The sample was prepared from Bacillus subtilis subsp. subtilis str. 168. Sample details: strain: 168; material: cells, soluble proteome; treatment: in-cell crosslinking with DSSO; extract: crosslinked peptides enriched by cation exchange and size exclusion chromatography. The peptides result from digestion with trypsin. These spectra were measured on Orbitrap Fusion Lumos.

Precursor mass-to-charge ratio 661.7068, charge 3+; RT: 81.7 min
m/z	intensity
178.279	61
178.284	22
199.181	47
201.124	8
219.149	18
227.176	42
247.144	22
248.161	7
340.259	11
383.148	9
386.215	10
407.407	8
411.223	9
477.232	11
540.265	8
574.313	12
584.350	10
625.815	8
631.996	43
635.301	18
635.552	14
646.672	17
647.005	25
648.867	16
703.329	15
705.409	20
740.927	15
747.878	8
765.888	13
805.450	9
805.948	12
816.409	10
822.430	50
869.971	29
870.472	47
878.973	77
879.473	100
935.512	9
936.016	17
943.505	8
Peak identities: 248.161 is y2 | 411.223 is y3 | 540.265 is y4 | 703.329 is y5 | 816.409 is y6 | 765.888 is y12²⁺ | 822.430 is y13²⁺ | 878.973 is y14²⁺ | 935.512 is y15²⁺ | 227.176 is b2 | 340.259 is b3 | 584.350 is b10²⁺ | 869.971 is y14-H2O²⁺ | 199.181 is a2 | 201.124 is internal-SL | 870.472 is y14-H2O²⁺+i | 879.473 is y14²⁺+i | 936.016 is y15²⁺+i
Putative peptide: ILILESLKQEIYEYTK
Posterior probability: 99%
Mods: none
Precursor error: +0.5 ppm
Backbone bonds with an ion: 9 of 15
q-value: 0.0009
Species: Bacillus subtilis
Observed mass: 1982.099 Da
Order not fixed by the main ion series: E5-E10, T15-K16